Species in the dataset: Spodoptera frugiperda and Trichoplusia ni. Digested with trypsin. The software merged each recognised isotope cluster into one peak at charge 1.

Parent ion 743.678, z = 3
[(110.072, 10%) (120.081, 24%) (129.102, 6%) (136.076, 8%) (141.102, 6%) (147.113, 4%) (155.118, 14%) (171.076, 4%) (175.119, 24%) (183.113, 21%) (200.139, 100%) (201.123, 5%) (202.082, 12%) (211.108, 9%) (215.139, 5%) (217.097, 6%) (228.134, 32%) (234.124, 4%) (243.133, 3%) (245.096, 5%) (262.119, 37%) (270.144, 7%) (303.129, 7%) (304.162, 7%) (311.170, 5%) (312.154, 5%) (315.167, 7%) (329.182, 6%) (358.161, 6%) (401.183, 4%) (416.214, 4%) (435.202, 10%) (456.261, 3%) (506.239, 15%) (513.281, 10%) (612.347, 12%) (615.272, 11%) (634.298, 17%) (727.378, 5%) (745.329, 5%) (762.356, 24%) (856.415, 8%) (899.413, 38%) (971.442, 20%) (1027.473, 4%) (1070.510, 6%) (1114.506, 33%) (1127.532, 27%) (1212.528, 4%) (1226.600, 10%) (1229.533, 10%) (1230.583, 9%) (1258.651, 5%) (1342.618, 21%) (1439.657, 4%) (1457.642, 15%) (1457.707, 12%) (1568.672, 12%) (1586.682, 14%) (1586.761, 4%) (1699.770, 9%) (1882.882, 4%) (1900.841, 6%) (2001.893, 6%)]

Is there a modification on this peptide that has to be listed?
No, none to report.

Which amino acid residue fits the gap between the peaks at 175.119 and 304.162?
A gap of 129.043 fits glutamate (E), residue mass 129.043.

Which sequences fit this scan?
NLTSNLEDLDSQHQQAMER, 99%

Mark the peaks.
110.07 = imm. H | 175.12 = y(1)+ | 200.14 = a(2)+ | 202.08 = internal SN | 211.11 = b(2)-NH3+ | 215.14 = internal LT | 228.13 = b(2)+ | 243.13 = internal LE | 303.13 = internal TSN | 304.16 = y(2)+ | 311.17 = b(3)-H2O+ | 312.15 = b(3)-NH3+ | 315.17 = internal SNL | 329.18 = b(3)+ | 358.16 = internal LED | 416.21 = b(4)+ | 435.20 = y(3)+ | 506.24 = y(4)+ | 615.27 = y(10)++ | 634.30 = y(5)+ | 745.33 = y(6)-NH3+ | 762.36 = y(6)+ | 899.41 = y(7)+ | 1027.47 = y(8)+ | 1114.51 = y(9)+ | 1229.53 = y(10)+ | 1342.62 = y(11)+ | 1457.64 = y(12)+ | 1568.67 = y(13)-H2O+ | 1586.68 = y(13)+ | 1699.77 = y(14)+ | 1900.84 = y(16)+ | 2001.89 = y(17)+

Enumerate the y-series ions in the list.
y1, y2, y3, y4, y5, y6, y7, y8, y9, y10, y11, y12, y13, y14, y16 and y17.